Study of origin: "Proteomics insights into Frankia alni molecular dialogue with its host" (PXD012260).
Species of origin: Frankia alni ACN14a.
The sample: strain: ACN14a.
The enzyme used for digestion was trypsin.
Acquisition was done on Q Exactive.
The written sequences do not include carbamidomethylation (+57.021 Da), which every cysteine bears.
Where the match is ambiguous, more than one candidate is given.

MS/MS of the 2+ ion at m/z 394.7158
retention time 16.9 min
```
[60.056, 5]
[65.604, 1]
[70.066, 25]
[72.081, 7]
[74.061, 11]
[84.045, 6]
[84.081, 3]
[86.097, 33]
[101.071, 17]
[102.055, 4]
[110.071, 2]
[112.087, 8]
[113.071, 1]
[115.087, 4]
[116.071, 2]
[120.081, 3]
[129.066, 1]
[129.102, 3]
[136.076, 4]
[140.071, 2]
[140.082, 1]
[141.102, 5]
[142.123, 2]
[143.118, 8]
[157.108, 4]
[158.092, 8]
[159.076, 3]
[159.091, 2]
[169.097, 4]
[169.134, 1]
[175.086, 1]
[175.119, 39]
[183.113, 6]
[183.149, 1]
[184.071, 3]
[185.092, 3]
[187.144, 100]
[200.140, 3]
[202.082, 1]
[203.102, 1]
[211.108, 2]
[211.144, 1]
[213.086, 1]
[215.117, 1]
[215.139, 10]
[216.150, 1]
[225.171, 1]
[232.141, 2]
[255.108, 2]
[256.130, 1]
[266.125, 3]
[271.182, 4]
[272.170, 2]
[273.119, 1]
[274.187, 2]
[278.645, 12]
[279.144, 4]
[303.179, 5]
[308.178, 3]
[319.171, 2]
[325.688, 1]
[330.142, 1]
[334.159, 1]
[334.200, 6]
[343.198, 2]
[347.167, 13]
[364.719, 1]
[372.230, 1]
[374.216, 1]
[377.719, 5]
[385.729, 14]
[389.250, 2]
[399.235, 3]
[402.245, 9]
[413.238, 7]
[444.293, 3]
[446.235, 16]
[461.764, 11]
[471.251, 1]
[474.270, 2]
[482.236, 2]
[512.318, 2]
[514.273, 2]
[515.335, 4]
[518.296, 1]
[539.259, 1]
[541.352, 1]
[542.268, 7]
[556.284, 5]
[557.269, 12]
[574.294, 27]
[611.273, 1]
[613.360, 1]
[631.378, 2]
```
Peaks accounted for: y1 at 175.119 | y3 at 347.167 | y4 at 446.235 | y5 at 574.294 | b2 at 215.139 | b3 at 343.198 | y1-H2O at 157.108 | y1-NH3 at 158.092 | y2-NH3 at 273.119 | y3-NH3 at 330.142 | y5-H2O at 556.284 | y5-NH3 at 557.269 | y5-H2O^2+ at 278.645 | a1 at 74.061 | a2 at 187.144 | immonium V at 72.081 | immonium Q-NH3 at 84.045 | immonium L/I at 86.097 | immonium Q at 101.071 | immonium R-NH3 at 112.087
Shortlist:
  TIQVGDR, probability 95%
Mods: none
Molecular formula: C32H57N11O12
Theoretical neutral mass: 787.4188 Da
Bonds covered: 4 of 6
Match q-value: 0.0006
From protein: 10 kDa chaperonin (FRAAL1538, Q0RQI0)
Taxon: Frankia alni
Observed mass: 787.417 Da